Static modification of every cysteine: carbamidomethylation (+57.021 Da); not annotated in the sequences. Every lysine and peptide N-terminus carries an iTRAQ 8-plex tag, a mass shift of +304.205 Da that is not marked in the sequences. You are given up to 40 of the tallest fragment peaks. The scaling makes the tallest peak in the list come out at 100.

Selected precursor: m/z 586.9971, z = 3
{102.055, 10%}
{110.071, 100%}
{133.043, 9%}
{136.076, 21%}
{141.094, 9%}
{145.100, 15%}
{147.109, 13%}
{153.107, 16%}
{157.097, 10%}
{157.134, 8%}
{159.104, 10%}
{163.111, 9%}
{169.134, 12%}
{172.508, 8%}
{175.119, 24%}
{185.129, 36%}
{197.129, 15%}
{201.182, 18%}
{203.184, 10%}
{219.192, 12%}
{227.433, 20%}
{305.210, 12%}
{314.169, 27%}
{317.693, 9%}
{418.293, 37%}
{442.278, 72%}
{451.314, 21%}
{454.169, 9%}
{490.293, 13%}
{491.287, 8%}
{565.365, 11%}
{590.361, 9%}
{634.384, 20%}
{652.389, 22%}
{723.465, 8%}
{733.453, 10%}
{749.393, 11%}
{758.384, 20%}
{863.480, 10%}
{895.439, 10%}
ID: IFSVIHSNDPVAR (99%)
Modified residues: only the fixed ones; Molecular formula: C72[13C]7H127N22[15N]O22; Monoisotopic mass: 1757.9731 Da; Precursor error: -2.1 ppm; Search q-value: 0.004; Precursor neutral mass: 1757.969 Da; Residues whose order the peaks leave open: S3-I5, S7-D9, P10-A12
Peak identities: immonium H (110.071), y4 (442.278), b1 (418.293), y1 (175.119), y7 (758.384), b3-18 (634.384), internal-PV (197.129), internal-PV-28 (169.134), whole tag (305.210), b2 (565.365), y8 (895.439), b4-18 (733.453), internal-HSND (454.169)

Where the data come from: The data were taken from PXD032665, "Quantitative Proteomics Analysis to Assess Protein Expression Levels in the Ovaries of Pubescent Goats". The specimen is from Capra hircus. Experimental condition: strain: Anhui white goat; material: ovary; itraq mix: prepubertal and pubertal ovaries. Peptides were generated by digestion with trypsin. Mass spectrometer: Q Exactive HF.